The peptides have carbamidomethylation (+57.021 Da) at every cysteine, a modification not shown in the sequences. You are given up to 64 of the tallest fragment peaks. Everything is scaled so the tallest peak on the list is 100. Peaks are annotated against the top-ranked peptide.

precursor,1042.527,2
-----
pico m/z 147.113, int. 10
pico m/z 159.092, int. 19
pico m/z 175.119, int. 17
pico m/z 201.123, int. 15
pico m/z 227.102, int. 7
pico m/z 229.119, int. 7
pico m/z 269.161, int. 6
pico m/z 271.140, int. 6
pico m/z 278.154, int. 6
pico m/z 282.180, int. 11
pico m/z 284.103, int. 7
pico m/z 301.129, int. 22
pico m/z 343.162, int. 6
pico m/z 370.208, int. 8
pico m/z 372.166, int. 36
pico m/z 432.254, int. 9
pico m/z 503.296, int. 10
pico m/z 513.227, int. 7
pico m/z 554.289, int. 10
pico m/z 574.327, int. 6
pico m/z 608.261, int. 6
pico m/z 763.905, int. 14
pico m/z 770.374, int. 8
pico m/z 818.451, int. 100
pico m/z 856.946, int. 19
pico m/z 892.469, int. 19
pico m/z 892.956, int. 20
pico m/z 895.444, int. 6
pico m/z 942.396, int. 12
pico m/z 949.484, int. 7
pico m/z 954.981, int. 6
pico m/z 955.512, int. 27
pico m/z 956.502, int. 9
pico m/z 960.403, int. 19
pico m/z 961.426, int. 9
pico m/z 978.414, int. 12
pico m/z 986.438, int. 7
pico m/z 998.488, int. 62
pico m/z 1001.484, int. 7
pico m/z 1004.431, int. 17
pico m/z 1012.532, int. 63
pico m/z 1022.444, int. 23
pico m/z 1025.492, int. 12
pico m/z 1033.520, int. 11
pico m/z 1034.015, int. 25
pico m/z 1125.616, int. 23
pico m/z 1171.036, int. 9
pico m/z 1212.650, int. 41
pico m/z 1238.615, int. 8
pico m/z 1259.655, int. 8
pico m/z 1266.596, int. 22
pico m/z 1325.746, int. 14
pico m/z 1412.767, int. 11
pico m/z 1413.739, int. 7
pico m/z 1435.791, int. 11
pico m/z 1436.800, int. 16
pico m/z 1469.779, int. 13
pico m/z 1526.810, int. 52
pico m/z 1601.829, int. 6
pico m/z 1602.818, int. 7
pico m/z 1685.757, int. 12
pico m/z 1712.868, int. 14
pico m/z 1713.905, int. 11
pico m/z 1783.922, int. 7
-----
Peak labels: 175.119: y1, 432.254: y4, 503.296: y5, 574.327: y6, 818.451: y8, 955.512: y9, 1012.532: y10, 1125.616: y11, 1212.650: y12, 1325.746: y13, 1412.767: y14, 1469.779: y15, 1526.810: y16, 763.905: y16++, 1712.868: y17, 856.946: y17++, 1783.922: y18, 892.469: y18++, 949.484: y19++, 301.129: b2, 372.166: b3, 1266.596: b12, 284.103: b2-NH3, 942.396: b9-NH3, 1033.520: precursor-H2O++, 1034.015: precursor-NH3++, 201.123: internal-SL, 159.092: immonium W
Putative peptide: WNAWGGSLSIGHPFAATGVR
Estimated confidence: near certain
Mods: none
Elemental formula: C96H138N28O25
Calculated mass: 2083.0388 Da
Intensity explained: 61%
Bond coverage: 16 of 19
Source protein: acetyl-CoA C-acyltransferase (100115579, A0A7M7GBC1)
Species: Nasonia vitripennis
Observed mass: 2083.039 Da

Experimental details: The sample was taken from Nasonia vitripennis. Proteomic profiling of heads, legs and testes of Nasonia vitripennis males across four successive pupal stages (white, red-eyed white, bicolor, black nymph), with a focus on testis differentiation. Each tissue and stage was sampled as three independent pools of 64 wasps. The digestion used trypsin. Acquired on Q Exactive HF.